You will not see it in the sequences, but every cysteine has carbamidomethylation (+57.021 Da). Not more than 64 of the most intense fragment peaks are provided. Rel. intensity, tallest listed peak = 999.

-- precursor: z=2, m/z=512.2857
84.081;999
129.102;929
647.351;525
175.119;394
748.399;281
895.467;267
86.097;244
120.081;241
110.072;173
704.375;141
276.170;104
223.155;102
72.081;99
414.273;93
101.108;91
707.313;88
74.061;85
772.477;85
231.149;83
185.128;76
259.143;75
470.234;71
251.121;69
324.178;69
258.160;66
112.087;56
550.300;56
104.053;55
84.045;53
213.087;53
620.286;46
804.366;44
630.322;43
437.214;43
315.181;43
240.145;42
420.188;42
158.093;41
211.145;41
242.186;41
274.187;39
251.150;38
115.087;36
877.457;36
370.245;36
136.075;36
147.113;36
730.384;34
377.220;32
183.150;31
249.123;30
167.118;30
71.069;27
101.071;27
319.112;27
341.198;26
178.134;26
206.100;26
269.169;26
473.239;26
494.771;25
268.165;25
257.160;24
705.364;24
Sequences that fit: {"KFTPLFDR": "99%"}
Share of listed intensity explained: 56%
Species: Trichuris suis
Neutral mass: 1022.557 Da
Residues whose order the peaks leave open: F6-D7
Fragment matches:
mz,ion
74.061,imm. T
84.081,imm. K-NH3
86.097,imm. L/I
101.108,a1
112.087,imm. R-NH3
120.081,imm. F
158.093,y1-NH3
175.119,y1
258.160,b2-H2O
259.143,b2-NH3
276.170,b2
324.178,y5²⁺
377.220,b3
420.188,y3-NH3
437.214,y3
473.239,PLFD internal
550.300,y4
630.322,y5-NH3
647.351,y5
730.384,y6-H2O
748.399,y6
877.457,y7-H2O
895.467,y7

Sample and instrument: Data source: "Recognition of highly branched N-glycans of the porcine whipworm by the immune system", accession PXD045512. The sample comes from Trichuris suis. Digestion of the proteins employed trypsin. The mass spectrometer used for acquisition was Q Exactive.